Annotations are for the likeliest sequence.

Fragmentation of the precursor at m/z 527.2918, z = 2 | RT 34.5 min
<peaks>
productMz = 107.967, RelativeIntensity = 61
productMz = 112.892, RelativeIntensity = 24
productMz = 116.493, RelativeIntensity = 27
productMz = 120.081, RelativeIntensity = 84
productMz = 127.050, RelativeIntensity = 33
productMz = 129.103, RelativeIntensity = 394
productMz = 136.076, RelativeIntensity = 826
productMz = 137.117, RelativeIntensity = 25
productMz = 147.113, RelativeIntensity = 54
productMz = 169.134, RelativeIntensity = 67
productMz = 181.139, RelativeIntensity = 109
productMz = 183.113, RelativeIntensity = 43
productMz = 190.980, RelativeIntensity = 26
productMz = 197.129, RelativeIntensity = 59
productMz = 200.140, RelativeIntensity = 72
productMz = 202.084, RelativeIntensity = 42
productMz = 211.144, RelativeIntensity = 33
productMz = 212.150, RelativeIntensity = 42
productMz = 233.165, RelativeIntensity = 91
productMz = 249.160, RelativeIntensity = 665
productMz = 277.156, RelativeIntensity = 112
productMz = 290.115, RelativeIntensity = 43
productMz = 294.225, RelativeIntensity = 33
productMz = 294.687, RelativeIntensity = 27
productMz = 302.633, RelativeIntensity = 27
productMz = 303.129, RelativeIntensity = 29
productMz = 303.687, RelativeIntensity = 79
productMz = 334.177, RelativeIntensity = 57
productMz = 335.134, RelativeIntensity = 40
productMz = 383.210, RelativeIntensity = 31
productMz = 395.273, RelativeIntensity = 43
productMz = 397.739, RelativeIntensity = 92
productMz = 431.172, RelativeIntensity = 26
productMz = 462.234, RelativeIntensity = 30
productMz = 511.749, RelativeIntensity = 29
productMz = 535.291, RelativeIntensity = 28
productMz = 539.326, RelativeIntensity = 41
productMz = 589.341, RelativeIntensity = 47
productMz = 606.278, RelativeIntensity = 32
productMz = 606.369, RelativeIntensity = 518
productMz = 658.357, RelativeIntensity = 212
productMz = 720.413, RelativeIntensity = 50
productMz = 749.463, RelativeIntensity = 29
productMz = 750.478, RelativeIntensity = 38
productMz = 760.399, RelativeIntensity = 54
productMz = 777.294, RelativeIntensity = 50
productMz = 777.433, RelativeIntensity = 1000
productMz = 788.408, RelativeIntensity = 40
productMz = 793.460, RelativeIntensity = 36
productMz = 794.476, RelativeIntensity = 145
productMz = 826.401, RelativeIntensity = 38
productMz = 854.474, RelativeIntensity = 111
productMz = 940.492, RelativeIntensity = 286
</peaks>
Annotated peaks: y7+ at 777.43 | imm(Y) at 136.08 | a2+ at 249.16 | y5+ at 606.37 | y8+ at 940.49 | b2+ at 277.16 | y1+ at 181.14 | y5++ at 303.69 | b3+ at 334.18 | y7-NH3+ at 760.40 | y6+ at 720.41 | y5-NH3+ at 589.34 | y3+ at 395.27 | int(YGN) at 335.13 | y2+ at 294.23 | y8-NH3++ at 462.23
Matches:
#1 LYGNPNTLR[Label:13C(6)]	99%
Mods: a heavy SILAC label on R9
Calculated mass: 1052.5710 Da
Error: -1.9 ppm
Bonds covered: 7 of 8
Protein match: Tubulin-specific chaperone C (TBCC, Q15814)
Position in protein: 218-226
Protein's organism: Homo sapiens
Neutral mass: 1052.569 Da

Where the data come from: The sample was taken from Homo sapiens. Sample conditions: strain: MKN-74; material: cells; health: stomach cancer; fraction: fraction 7. Digestion protease: trypsin. Peptides were fragmented with HCD and the spectra were recorded on Q Exactive.